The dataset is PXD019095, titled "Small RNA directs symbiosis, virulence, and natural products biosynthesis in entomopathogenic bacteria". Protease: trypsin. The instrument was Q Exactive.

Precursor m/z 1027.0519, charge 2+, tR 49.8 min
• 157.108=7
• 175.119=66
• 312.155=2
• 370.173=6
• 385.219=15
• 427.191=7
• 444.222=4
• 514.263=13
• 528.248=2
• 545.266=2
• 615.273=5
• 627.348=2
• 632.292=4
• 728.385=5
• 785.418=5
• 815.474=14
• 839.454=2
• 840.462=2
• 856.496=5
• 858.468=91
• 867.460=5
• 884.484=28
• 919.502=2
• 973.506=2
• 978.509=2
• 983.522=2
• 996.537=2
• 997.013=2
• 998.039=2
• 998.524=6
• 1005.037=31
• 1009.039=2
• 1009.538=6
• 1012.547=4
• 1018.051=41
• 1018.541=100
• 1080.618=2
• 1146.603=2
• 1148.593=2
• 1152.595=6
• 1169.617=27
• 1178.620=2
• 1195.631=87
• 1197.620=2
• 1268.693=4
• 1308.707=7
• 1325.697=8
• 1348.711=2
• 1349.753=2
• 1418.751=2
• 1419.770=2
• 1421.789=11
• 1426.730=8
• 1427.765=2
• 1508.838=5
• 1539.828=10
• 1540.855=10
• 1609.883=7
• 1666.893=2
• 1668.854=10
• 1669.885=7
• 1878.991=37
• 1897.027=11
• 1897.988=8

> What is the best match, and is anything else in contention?
RVEELTGVPVDIISTGPDR - 0.99

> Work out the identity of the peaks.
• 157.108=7 y1-H2O
• 175.119=66 y1
• 312.155=2 internal PVD
• 370.173=6 y3-NH3
• 385.219=15 b3
• 427.191=7 y4-NH3
• 444.222=4 y4
• 514.263=13 b4
• 528.248=2 y5-NH3
• 545.266=2 y5
• 615.273=5 y6-NH3
• 627.348=2 b5
• 632.292=4 y6
• 728.385=5 b6
• 785.418=5 b7
• 815.474=14 unassigned
• 839.454=2 unassigned
• 840.462=2 y8-H2O
• 856.496=5 a8
• 858.468=91 y8
• 867.460=5 b8-NH3
• 884.484=28 b8
• 919.502=2 unassigned
• 973.506=2 y9
• 978.509=2 unassigned
• 983.522=2 unassigned
• 996.537=2 unassigned
• 997.013=2 unassigned
• 998.039=2 unassigned
• 998.524=6 unassigned
• 1005.037=31 unassigned
• 1009.039=2 unassigned
• 1009.538=6 unassigned
• 1012.547=4 unassigned
• 1018.051=41 p-H2O(2+)
• 1018.541=100 p-NH3(2+)
• 1080.618=2 b10
• 1146.603=2 unassigned
• 1148.593=2 unassigned
• 1152.595=6 y11-NH3
• 1169.617=27 y11
• 1178.620=2 b11-NH3
• 1195.631=87 b11
• 1197.620=2 unassigned
• 1268.693=4 y12
• 1308.707=7 b12
• 1325.697=8 y13
• 1348.711=2 unassigned
• 1349.753=2 unassigned
• 1418.751=2 unassigned
• 1419.770=2 unassigned
• 1421.789=11 b13
• 1426.730=8 y14
• 1427.765=2 unassigned
• 1508.838=5 b14
• 1539.828=10 y15
• 1540.855=10 y15 iso1
• 1609.883=7 b15
• 1666.893=2 b16
• 1668.854=10 y16
• 1669.885=7 unassigned
• 1878.991=37 b18
• 1897.027=11 y18
• 1897.988=8 unassigned

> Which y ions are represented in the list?
y1, y4, y5, y6, y8, y9, y11, y12, y13, y14, y15, y16 and y18.

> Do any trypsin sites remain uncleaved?
1 altogether: after R1.

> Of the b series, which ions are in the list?
b3, b4, b5, b6, b7, b8, b10, b11, b12, b13, b14, b15, b16 and b18.

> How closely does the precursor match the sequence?
theoretical_mz=1027.0498; error=+2.0 ppm.